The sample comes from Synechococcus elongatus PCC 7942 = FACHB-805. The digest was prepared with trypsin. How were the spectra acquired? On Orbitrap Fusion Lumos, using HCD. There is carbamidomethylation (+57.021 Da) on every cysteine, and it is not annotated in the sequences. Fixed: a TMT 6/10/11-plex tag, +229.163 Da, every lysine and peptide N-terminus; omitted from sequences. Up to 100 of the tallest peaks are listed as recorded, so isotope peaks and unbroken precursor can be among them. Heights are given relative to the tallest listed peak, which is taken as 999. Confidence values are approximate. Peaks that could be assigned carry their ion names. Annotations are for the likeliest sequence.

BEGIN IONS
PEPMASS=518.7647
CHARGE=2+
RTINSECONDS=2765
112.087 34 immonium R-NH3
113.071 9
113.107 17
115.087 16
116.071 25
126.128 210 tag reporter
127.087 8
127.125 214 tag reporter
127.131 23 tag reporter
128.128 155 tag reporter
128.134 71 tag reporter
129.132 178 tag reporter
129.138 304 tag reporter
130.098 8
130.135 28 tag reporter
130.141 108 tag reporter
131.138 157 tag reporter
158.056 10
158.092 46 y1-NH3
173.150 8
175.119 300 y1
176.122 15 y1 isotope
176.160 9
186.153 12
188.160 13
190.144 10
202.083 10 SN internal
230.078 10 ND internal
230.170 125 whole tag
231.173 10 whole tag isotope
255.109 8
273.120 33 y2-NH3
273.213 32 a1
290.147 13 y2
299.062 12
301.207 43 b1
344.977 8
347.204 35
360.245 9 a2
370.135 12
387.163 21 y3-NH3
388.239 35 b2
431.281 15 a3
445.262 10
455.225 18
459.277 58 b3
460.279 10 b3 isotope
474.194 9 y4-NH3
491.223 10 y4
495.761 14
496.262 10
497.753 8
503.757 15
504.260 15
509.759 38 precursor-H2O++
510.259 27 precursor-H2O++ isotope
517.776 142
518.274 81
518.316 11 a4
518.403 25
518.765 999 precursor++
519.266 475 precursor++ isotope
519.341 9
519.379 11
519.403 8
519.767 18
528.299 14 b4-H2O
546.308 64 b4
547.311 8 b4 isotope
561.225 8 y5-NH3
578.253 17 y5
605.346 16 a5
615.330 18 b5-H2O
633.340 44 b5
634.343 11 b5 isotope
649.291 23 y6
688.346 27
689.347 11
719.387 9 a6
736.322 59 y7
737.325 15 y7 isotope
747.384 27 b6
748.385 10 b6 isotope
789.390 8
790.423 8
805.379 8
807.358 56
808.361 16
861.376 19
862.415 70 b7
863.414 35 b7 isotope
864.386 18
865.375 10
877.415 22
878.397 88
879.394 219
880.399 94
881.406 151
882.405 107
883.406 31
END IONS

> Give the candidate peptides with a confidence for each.
  ASASSNDR [99%]